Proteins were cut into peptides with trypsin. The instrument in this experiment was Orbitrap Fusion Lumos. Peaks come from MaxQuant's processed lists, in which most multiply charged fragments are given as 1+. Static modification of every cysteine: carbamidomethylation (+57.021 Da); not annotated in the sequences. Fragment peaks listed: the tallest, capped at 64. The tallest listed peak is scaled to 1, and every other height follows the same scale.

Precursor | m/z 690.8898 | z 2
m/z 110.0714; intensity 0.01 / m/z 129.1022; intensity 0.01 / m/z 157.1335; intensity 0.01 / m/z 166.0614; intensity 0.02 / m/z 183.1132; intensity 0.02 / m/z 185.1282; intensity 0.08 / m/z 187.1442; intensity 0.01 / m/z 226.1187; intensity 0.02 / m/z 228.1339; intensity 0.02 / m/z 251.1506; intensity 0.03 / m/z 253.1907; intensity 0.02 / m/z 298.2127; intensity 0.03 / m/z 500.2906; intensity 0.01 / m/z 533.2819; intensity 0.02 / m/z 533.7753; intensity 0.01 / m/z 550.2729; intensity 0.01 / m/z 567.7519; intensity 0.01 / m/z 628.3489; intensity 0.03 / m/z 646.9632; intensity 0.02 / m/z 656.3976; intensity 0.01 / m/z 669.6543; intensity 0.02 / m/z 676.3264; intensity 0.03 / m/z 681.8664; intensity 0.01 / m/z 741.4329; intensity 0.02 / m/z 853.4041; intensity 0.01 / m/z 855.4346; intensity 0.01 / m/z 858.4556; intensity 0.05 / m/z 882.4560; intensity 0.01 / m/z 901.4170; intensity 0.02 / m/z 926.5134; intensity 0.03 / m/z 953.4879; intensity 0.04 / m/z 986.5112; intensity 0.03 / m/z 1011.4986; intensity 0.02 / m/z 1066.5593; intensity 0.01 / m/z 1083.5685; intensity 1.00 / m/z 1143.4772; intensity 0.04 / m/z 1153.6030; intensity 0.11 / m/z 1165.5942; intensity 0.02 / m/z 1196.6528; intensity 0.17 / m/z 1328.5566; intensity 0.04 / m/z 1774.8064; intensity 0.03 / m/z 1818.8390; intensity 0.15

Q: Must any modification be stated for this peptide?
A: Yes. To be listed: a heavy SILAC label on R13.

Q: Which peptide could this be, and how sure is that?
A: LALPQSDASLLSR[Label:13C(6)15N(4)] - 99%

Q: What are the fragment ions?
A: a(2)+ at 157.13, b(2)+ at 185.13, internal-PQ at 226.12, b(3)+ at 298.21, y(10)-H2O++ at 533.28, y(10)-NH3++ at 533.78, y(6)+ at 656.40, y(8)+ at 858.46, y(9)+ at 986.51, y(10)+ at 1083.57, b(12)+ at 1196.65

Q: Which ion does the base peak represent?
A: The ion at m/z 1083.5685 is y(10)+, corresponding to the last 10 residues (PQSDASLLSR), charge 1+.

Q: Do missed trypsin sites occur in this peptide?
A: Missed cleavages: none.

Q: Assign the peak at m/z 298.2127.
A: The ion at m/z 298.2127 is b(3)+, corresponding to the first 3 residues (LAL), charge 1+.

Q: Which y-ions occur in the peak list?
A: y6, y8, y9 and y10.